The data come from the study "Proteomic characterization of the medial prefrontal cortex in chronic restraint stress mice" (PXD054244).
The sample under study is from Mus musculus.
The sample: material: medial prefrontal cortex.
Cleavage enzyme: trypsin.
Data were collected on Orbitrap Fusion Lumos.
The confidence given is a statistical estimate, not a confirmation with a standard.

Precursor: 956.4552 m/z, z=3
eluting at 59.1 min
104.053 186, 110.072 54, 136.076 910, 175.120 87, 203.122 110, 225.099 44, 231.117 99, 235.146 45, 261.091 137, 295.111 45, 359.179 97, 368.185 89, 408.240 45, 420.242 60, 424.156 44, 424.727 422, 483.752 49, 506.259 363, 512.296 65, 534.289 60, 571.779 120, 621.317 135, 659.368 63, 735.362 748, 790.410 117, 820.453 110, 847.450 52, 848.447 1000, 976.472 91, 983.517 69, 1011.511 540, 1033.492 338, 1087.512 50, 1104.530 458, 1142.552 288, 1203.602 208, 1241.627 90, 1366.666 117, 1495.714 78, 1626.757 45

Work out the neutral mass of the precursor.
Mass (neutral) 2866.344 Da, computed as (m/z − 1.00728) × 3.

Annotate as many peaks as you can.
175.120 -> y1; 512.296 -> y4; 659.368 -> y5; 790.410 -> y6; 976.472 -> y8; 1033.492 -> y9; 1104.530 -> y10; 1203.602 -> y11; 1366.666 -> y12; 1495.714 -> y13; 1626.757 -> y14; 420.242 -> b1; 534.289 -> b2; 621.317 -> b3; 735.362 -> b4; 848.447 -> b5; 1011.511 -> b6; 1142.552 -> b7; 1241.627 -> b8; 408.240 -> y3-NH3; 1087.512 -> y10-NH3; 820.453 -> a5; 983.517 -> a6; 203.122 -> int MV-CO; 225.099 -> int SH; 231.117 -> int MV; 261.091 -> int ME; 295.111 -> int YM; 424.156 -> int MEY; 104.053 -> Imm-M; 110.072 -> Imm-H; 136.076 -> Imm-Y

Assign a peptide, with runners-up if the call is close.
{"[TMTpro]-DNSNLYMVMEYVAGGEMFSHLR": "high, 99%"}

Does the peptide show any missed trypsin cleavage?
Zero missed sites.

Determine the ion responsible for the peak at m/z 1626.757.
The m/z 1626.757 peak is y14, meaning the last 14 residues (MEYVAGGEMFSHLR), charge 1+.